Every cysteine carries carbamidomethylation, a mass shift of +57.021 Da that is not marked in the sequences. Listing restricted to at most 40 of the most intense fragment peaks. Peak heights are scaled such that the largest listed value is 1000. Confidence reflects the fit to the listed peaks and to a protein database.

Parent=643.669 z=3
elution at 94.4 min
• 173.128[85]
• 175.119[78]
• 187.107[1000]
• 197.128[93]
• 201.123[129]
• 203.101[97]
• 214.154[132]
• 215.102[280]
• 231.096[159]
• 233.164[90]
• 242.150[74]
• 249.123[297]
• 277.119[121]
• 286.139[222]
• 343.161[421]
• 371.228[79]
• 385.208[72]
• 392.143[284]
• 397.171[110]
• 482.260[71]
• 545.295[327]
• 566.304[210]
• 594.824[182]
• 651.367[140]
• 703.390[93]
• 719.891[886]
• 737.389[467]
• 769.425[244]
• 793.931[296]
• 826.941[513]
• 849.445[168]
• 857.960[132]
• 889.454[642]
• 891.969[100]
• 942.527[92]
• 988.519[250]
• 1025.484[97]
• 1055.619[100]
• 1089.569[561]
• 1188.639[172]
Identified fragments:
175.119,y1
249.123,a2
277.119,b2
392.143,b3
545.295,y4
719.891,y12(2+)
769.425,y13(2+)
826.941,y14(2+)
Possible peptides:
1. FEDVPALRPFPDLQER (prob. 0.90)
Modified residues: none
Elemental formula: C88H133N23O26
Monoisotopic mass: 1927.9792 Da

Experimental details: Origin (species): Cricetulus griseus. Experimental condition: strain: CHO-K1 (monoclonal antibody producing); material: cells; medium: SFM-II; treatment: temperature shift to 31 °C. Digestion: trypsin. The mass spectrometer used was Orbitrap Eclipse, with HCD as the fragmentation method.